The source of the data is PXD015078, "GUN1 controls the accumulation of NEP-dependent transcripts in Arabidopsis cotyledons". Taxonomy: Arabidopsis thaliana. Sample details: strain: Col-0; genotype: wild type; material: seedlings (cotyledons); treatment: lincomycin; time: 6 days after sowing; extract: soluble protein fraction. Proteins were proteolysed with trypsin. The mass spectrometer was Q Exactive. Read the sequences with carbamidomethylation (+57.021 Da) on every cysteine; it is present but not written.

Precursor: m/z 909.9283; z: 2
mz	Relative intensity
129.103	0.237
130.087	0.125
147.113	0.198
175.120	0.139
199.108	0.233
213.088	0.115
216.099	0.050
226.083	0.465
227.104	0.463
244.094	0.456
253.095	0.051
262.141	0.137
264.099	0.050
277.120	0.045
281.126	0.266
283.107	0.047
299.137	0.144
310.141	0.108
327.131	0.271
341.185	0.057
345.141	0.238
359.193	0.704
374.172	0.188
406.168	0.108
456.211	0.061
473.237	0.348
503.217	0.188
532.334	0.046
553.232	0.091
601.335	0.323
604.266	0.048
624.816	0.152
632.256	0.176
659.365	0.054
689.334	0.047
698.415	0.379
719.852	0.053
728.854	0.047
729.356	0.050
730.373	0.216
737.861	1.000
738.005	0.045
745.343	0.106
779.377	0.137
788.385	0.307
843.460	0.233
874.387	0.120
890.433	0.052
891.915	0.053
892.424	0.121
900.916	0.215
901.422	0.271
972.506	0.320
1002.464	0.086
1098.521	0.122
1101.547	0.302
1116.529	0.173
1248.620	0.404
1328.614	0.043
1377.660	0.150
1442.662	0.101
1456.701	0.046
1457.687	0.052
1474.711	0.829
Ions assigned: 147.113 [y1 +K], 262.141 [y2 +D], 359.193 [y3 +P], 473.237 [y4 +N], 601.335 [y5 +K], 730.373 [y6 +E], 843.460 [y7 +L], 972.506 [y8 +E], 1101.547 [y9 +E], 1248.620 [y10 +F], 624.816 [y10++], 1377.660 [y11 +E], 689.334 [y11++], 1474.711 [y12 +P], 737.861 [y12++], 788.385 [y13++ +T], 244.094 [b2 +EN], 345.141 [b3 +T], 129.103 [y1-H2O], 130.087 [y1-NH3], 341.185 [y3-H2O], 456.211 [y4-NH3], 1456.701 [y12-H2O], 1457.687 [y12-NH3], 728.854 [y12-H2O++], 779.377 [y13-H2O++], 226.083 [b2-H2O], 327.131 [b3-H2O], 553.232 [b5-H2O], 1328.614 [b11-H2O], 1442.662 [b12-H2O], 216.099 [a2], 900.916 [precursor-H2O++], 901.422 [precursor-NH3++], 199.108 [int(TP)], 213.088 [int(PD)], 227.104 [int(PE)], 277.120 [int(EF)], 374.172 [int(PEF)], 503.217 [int(PEFE)], 632.256 [int(PEFEE)], 745.343 [int(PEFEEL)], 729.356 [y12-H2O++ isotope]
Interpretation: ENTPEFEELEKNPDK (0.99)
Formula: C78H119N19O31
Calculated monoisotopic mass: 1817.8319 Da
Error: +5.6 ppm
Precursor neutral mass: 1817.842 Da
Stretches of unproven order: E1-N2